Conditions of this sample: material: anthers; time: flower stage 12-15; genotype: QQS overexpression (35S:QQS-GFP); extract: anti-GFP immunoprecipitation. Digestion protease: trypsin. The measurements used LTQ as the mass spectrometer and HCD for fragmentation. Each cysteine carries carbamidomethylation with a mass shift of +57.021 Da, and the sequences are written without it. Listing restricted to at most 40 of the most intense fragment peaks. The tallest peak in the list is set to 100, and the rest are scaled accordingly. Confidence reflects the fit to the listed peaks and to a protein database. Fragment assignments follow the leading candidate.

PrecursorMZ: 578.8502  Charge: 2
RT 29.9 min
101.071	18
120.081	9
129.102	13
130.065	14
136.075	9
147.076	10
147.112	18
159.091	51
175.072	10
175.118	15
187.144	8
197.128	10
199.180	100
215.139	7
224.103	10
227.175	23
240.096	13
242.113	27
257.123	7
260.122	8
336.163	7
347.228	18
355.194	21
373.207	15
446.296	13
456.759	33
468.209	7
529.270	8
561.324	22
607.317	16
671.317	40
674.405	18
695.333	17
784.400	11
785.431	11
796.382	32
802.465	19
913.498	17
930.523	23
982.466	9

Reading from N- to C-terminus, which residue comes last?
Lysine, symbol K.

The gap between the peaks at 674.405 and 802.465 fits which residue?
The observed gap, 128.060, agrees with the residue mass of glutamine (Q), 128.059.

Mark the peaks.
imm Q 101.071, y1-H2O 129.102, y1 147.112, a2 199.180, b2 227.175, internal QQ 257.123, y3 347.228, y4 446.296, y8-H2O 2+ 456.759, y5 561.324, y6 674.405, y7-NH3 785.431, y7 802.465, y8-NH3 913.498, y8 930.523

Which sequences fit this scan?
- LIQQIDVTVK | 99%

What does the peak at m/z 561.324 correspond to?
The signal at m/z 561.324 corresponds to y5, namely the last 5 residues (DVTVK), charge 1+.